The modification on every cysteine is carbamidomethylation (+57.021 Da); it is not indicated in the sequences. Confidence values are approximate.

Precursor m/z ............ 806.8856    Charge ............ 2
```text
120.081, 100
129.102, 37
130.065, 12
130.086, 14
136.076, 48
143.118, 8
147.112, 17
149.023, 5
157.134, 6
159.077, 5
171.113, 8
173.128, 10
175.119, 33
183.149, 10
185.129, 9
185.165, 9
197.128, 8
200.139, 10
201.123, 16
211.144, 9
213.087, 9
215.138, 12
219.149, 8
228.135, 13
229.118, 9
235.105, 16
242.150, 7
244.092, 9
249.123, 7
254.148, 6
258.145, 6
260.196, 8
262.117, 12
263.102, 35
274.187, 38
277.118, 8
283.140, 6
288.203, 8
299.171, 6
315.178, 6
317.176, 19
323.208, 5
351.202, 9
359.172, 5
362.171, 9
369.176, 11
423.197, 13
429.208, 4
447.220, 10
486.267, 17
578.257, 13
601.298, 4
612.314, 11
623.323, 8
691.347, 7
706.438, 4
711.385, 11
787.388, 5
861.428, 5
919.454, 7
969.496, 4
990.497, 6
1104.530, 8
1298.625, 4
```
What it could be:
#1 FDVFNALDLMENGK, probability 99%
Modifications: none
Monoisotopic mass: 1611.7603 Da
Precursor mass error: -2.3 ppm
Backbone bonds with an ion: 9 of 13
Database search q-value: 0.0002
Protein: Glycylpeptide N-tetradecanoyltransferase (A0A3Q0KKD2)
Location: 409-422
Measured neutral mass: 1611.757 Da
Stretches of unproven order: F1-D2, L7-D8, E11-G13
Peak annotations:
Imm-F	120.081
y1-H2O	129.102
y1-NH3	130.086
y1	147.112
a2	235.105
b2	263.102
internal-NAL	299.171
b3	362.171
y4-H2O	429.208
y4	447.220
y5	578.257
y6	691.347
y8	919.454
y9	990.497
y10	1104.530

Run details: Origin (species): Schistosoma mansoni. The sample: material: male head; time: adult, 45 days after mouse infection; sex: male. The peptides result from digestion with trypsin.